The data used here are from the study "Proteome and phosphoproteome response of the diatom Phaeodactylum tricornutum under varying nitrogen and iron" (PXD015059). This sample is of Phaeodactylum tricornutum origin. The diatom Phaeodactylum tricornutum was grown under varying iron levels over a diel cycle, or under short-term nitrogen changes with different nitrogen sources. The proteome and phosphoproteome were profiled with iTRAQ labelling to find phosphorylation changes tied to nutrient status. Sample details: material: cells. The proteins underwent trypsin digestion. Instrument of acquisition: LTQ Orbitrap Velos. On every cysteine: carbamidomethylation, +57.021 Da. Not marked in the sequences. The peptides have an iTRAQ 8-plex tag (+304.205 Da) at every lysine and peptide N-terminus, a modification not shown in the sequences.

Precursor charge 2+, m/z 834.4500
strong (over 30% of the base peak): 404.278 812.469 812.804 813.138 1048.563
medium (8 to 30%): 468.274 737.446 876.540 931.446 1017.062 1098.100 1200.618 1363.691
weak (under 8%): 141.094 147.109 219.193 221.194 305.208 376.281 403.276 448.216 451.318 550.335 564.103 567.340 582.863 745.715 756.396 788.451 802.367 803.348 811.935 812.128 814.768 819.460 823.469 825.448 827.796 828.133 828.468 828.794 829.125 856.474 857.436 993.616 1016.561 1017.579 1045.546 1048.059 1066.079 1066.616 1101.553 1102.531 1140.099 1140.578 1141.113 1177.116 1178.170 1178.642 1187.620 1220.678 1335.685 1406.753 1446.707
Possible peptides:
1) YVGLPGTLDGESR: 90%
Formula: C66[13C]7H118N19[15N]O24
Monoisotopic mass: 1666.8833 Da
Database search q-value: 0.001
Source protein: Carbamoyl-phosphate synthase (glutamine-hydrolyzing) (PTTT1_LOCUS19455, A0A8J9TBH4)
Organism: Phaeodactylum tricornutum
Observed mass: 1666.885 Da
Marked peaks: 448.216 = y4, 468.274 = b1, 567.340 = b2, 737.446 = b4, 825.448 = prec-H2O++, 931.446 = y9, 1101.553 = y11, 1200.618 = y12, 1220.678 = b9, 1406.753 = b11